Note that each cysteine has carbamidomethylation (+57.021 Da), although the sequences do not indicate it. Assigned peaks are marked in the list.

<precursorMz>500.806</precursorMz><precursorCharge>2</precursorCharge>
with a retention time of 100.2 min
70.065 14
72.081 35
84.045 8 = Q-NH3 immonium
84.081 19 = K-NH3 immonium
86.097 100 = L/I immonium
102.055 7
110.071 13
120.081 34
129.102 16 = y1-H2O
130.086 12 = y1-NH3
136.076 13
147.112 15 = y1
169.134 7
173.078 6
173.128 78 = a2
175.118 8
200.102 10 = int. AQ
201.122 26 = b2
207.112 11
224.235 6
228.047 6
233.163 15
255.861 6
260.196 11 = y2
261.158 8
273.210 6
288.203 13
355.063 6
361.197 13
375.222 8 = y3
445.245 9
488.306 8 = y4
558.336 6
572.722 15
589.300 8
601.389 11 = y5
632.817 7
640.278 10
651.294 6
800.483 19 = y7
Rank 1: SLAQLIDIK
Probability: 0.99
Modifications: none
Formula: C45H81N11O14
Calculated mass: 999.5964 Da
Matched intensity: 54%
Cleavages seen: 6 of 8
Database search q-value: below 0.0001
Source protein: Uncharacterized protein (BATR1942_00030, A0ABN3Z9Z5)
Residues: 47-55
Taxon: Bacillus atrophaeus
Order not fixed by the main ion series: S1-L2, A3-Q4

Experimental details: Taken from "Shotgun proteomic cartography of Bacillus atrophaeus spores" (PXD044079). Sample source (organism): Bacillus atrophaeus ATCC 9372. Conditions of this sample: strain: ATCC 9372; material: spores; extract: SDS-PAGE single band, trypsin digest. Protein cleavage by trypsin. Data were collected on Q Exactive HF.